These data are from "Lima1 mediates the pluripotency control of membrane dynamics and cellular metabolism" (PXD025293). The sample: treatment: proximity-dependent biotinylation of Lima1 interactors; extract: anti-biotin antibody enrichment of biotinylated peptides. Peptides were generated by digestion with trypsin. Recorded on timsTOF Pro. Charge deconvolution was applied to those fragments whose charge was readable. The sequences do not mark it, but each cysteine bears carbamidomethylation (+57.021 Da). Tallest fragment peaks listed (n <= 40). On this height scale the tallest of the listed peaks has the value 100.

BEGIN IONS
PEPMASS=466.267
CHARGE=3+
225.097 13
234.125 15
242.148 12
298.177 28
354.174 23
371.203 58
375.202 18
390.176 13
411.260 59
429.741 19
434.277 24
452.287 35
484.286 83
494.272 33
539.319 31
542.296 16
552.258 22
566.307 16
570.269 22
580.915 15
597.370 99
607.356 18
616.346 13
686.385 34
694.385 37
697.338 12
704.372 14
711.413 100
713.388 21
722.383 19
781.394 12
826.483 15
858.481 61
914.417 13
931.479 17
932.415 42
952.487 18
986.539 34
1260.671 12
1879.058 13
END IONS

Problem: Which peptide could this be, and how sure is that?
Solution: SPLIQFNLLHSK
Estimated confidence: 98%

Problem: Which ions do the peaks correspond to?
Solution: 371.203 is y3+ +HSK, 484.286 is y4+ +L, 597.370 is y5+ +L, 711.413 is y6+ +N, 858.481 is y7+ +F, 429.741 is y7++, 986.539 is y8+ +Q, 298.177 is b3+ +SPL, 411.260 is b4+ +I, 539.319 is b5+ +Q, 686.385 is b6+ +F, 354.174 is y3-NH3+, 694.385 is y6-NH3+, 225.097 is int HS, 242.148 is int IQ, 375.202 is int FNL, 390.176 is int QFN, 452.287 is int PLIQ

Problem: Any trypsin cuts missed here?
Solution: No, none.

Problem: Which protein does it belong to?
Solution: AP-2 complex subunit alpha-2 (Ap2a2, P17427), residues 517 to 528.

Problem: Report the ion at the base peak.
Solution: The peak at m/z 711.413 comes from y6+, that is, the last 6 residues (NLLHSK), charge 1+.